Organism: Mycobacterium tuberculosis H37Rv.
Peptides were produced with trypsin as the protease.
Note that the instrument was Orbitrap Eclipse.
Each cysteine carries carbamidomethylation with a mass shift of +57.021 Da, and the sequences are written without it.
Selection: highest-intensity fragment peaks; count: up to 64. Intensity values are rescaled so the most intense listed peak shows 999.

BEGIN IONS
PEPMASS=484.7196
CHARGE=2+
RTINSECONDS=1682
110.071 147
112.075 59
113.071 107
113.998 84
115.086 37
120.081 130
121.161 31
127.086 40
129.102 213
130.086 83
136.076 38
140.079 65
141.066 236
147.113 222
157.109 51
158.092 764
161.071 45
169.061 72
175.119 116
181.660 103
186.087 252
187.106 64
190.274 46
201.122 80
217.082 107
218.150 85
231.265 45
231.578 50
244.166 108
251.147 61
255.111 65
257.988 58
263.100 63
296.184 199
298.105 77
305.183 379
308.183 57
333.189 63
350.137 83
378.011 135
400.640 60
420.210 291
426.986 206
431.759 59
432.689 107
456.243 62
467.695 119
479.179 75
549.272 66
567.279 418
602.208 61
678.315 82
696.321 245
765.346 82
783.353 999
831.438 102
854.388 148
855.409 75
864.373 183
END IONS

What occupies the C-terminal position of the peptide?
K, that is, lysine.

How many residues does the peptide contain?
The peptide is 9 residues long.

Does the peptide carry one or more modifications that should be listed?
No modification to report.

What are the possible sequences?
{"NASEFDSAK": "secure, 99%"}

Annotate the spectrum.
147.113  y1 +K
218.150  y2 +A
305.183  y3 +S
420.210  y4 +D
567.279  y5 +F
696.321  y6 +E
783.353  y7 +S
854.388  y8 +A
186.087  b2 +NA
129.102  y1-18
130.086  y1-17
201.122  y2-17
549.272  y5-18
678.315  y6-18
765.346  y7-18
169.061  b2-17
255.111  b3-18
158.092  a2
217.082  internal SE
350.137  internal FDS
479.179  internal SEFD
120.081  imm F

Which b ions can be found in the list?
b2.